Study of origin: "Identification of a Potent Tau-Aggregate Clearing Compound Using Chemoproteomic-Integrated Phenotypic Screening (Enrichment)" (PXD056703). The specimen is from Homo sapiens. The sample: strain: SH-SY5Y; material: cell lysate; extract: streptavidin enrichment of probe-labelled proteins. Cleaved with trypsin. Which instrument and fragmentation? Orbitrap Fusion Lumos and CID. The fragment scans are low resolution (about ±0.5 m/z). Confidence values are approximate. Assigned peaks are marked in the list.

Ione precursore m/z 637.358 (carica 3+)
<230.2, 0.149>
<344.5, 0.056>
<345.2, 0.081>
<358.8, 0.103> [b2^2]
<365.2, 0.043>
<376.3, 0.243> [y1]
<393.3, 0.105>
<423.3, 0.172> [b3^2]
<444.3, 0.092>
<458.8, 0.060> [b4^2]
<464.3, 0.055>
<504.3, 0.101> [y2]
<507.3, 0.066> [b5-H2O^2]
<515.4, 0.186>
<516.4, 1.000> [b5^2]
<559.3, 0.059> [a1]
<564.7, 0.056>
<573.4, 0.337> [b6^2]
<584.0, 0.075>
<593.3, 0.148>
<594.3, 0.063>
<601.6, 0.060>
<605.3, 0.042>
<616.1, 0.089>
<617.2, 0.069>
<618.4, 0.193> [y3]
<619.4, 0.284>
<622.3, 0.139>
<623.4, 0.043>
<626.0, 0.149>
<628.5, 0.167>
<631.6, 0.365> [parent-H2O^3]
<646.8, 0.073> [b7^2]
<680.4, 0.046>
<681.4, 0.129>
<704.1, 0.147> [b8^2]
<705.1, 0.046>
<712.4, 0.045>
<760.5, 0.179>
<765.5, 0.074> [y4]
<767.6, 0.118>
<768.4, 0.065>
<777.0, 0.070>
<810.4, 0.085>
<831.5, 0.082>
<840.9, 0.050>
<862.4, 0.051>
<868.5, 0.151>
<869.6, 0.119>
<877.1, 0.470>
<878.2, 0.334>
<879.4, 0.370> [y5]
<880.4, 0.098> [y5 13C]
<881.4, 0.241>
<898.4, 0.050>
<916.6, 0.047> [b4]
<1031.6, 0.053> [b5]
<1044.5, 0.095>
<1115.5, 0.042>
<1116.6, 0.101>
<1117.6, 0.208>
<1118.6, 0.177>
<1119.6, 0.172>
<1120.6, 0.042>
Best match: [TMT6plex]-K[TMT6plex]EEADNFNQK[TMT6plex] - high
Modified residues: a TMT 6/10/11-plex tag on the N-terminus, a TMT 6/10/11-plex tag on K1 and a TMT 6/10/11-plex tag on K10; Molecular formula: C75[13C]12H139N18[15N]3O26; Bonds covered: 8 of 9; From protein: Microtubule cross-linking factor 2 (MTCL2, O94964); Location: 849-858; Protein's organism: Homo sapiens; Neutral mass: 1909.052 Da